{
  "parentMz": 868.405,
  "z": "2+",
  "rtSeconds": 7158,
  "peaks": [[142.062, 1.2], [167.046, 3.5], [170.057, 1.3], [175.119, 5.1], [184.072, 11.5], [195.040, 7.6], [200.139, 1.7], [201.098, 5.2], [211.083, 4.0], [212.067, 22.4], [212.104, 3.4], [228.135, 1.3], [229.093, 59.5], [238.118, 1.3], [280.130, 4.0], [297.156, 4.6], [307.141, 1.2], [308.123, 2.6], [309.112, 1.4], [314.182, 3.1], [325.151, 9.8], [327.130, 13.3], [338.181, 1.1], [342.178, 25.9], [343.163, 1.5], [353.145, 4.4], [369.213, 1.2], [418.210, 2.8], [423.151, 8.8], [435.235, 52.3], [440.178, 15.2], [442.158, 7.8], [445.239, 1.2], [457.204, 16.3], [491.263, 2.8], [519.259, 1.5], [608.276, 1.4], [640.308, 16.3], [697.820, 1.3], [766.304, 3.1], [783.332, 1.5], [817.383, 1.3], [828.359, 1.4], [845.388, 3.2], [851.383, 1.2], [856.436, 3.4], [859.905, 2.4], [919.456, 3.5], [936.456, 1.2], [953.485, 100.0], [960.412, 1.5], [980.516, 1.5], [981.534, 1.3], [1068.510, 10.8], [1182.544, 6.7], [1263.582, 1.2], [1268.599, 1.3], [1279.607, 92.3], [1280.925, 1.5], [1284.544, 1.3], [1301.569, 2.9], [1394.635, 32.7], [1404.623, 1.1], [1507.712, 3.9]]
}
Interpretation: NNIDPNDPN(-nh3)GPGLPYR (70%)
Measured neutral mass: 1734.795 Da
Labelled peaks:
y1 175.119
internal-NI-CO 200.139
a2 201.098
b2-H2O 211.083
b2-NH3 212.067
internal-PN 212.104
internal-NI 228.135
b2 229.093
a3 314.182
b3-NH3 325.151
internal-DPN 327.130
y2 338.181
b3 342.178
internal-NID 343.163
y3-NH3 418.210
y3 435.235
b4-NH3 440.178
internal-DPND 442.158
b4 457.204
internal-PN(-nh3)GPGL 519.259
y12++ 640.308
y13++ 697.820
b7-NH3 766.304
b7 783.332
y8 856.436
y9-NH3 936.456
y9 953.485
y10 1068.510
y11 1182.544
y12 1279.607
b13-NH3 1284.544
b13 1301.569
y13 1394.635
y14 1507.712

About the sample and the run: Sample conditions: organism: Helicobacter pylori. Cleavage enzyme: trypsin.